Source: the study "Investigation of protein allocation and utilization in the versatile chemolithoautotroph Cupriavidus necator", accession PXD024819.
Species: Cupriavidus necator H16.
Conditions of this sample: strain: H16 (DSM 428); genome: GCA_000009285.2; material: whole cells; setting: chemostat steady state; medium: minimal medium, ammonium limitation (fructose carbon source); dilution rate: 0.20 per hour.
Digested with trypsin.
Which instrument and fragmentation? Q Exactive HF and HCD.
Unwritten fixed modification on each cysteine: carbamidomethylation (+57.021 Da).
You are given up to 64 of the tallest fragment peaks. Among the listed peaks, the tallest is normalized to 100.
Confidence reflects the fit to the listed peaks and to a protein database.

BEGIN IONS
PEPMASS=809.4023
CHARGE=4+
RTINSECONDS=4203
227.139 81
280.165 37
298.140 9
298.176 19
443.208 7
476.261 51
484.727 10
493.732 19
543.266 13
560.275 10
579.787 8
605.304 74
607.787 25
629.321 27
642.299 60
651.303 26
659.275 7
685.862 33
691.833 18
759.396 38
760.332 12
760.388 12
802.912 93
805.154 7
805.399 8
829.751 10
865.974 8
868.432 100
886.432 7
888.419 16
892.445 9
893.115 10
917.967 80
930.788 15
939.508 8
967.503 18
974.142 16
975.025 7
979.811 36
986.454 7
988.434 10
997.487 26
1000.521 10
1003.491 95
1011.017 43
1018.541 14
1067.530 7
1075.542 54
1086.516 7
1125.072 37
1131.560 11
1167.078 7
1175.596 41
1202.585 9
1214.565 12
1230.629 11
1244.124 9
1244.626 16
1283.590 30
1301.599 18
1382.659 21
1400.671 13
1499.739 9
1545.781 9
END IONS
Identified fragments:
476.261,y4
605.304,y5 +E
888.419,y8 +PAD
579.787,y10^2+ +NR
629.321,y11^2+ +V
685.862,y12^2+ +I
759.396,y13^2+ +F
802.912,y14^2+ +S
868.432,y15^2+ +M
917.967,y16^2+ +V
967.503,y17^2+ +V
1011.017,y18^2+ +S
1075.542,y19^2+ +E
1125.072,y20^2+ +V
1175.596,y21^2+ +T
1244.124,y22^2+ +H
829.751,y22^3+
892.445,y24^3+ +ST
930.788,y25^3+ +D
979.811,y26^3+ +F
1003.491,y27^3+ +A
227.139,b2 +(+26)-VT
298.176,b3 +A
560.275,b5 +FD
443.208,b8^2+ +STH
986.454,b9 +T
493.732,b9^2+
543.266,b10^2+ +V
1214.565,b11 +E
607.787,b11^2+
1301.599,b12 +S
651.303,b12^2+
1400.671,b13 +V
1499.739,b14 +V
1167.078,y21-17^2+
280.165,b3-18
484.727,b9-18^2+
1283.590,b12-18
642.299,b12-18^2+
1382.659,b13-18
691.833,b13-18^2+
1244.626,y22^2+ M+1
Call: (+26)-VTAFDSTHTVESVVMSFIVNRPADEPGFR
Confidence: 0.60
Measured neutral mass: 3233.580 Da